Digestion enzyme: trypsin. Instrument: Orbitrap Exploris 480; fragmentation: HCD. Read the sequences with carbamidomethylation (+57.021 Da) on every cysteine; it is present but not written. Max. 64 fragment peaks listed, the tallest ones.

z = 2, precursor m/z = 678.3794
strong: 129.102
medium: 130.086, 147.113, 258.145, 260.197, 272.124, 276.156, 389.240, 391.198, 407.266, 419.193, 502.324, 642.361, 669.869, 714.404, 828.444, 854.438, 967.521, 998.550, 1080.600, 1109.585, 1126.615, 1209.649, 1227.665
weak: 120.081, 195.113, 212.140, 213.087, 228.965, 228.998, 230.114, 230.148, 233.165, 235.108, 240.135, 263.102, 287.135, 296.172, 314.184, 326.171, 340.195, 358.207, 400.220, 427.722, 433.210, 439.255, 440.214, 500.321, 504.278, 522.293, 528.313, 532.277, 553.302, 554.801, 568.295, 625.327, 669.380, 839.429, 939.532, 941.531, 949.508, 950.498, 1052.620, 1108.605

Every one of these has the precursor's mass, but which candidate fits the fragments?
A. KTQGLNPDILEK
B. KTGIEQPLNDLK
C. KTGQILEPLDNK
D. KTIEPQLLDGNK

Choose A, KTQGLNPDILEK. The b and y ion matches total 19 for A, 6 for B, 8 for C and 6 for D.

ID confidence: near certain
Ion assignments: {"147.113": "y1", "276.156": "y2", "389.240": "y3", "502.324": "y4", "714.404": "y6", "828.444": "y7", "941.531": "y8", "998.550": "y9", "1126.615": "y10", "1227.665": "y11", "230.148": "b2", "358.207": "b3", "528.313": "b5", "642.361": "b6", "854.438": "b8", "427.722": "b8^2+", "967.521": "b9", "1080.600": "b10", "1209.649": "b11", "129.102": "y1-H2O", "130.086": "y1-NH3", "258.145": "y2-H2O", "1108.605": "y10-H2O", "1109.585": "y10-NH3", "554.801": "y10-H2O^2+", "212.140": "b2-H2O", "340.195": "b3-H2O", "625.327": "b6-NH3", "949.508": "b9-H2O", "950.498": "b9-NH3", "500.321": "a5", "939.532": "a9", "669.380": "parent-H2O^2+", "669.869": "parent-NH3^2+", "213.087": "internal PD", "230.114": "internal TQ", "287.135": "internal TQG", "326.171": "internal PDI", "400.220": "internal TQGL", "439.255": "internal PDIL", "440.214": "internal LNPD", "568.295": "internal PDILE"}